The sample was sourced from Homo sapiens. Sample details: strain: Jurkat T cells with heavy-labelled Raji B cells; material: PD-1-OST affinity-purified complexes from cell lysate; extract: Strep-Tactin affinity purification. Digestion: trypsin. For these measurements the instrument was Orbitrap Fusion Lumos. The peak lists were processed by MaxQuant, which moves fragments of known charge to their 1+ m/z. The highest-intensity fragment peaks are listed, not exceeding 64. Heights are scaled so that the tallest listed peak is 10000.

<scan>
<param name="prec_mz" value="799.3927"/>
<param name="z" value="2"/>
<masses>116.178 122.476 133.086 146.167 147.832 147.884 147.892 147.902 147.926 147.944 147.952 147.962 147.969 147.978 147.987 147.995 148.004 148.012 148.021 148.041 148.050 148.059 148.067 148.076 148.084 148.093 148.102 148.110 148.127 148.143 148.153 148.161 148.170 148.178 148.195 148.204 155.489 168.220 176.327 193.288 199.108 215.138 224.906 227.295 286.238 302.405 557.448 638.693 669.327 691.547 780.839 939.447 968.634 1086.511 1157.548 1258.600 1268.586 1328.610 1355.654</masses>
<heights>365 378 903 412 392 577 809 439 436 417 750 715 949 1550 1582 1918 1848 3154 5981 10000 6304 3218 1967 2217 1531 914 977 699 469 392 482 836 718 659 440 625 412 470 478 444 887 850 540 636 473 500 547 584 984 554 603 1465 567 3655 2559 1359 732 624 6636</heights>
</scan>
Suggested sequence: ELPTAFDYVEFTR[Label:13C(6)15N(4)]
Estimated confidence: 90%
Modified residues: a heavy SILAC label on R13 | Chemical formula: C68[13C]6H106N12[15N]4O23 | Monoisotopic mass: 1596.7699 Da | Protein: Spectrin alpha chain, non-erythrocytic 1 (SPTAN1, Q13813) | Residues whose order the peaks leave open: E1-L2, D7-R13
Fragment assignments: 1355.654 -> y11, 1086.511 -> y8, 1157.548 -> y9, 939.447 -> y7, 1258.600 -> y10, 669.327 -> y11-H2O(2+), 215.138 -> a2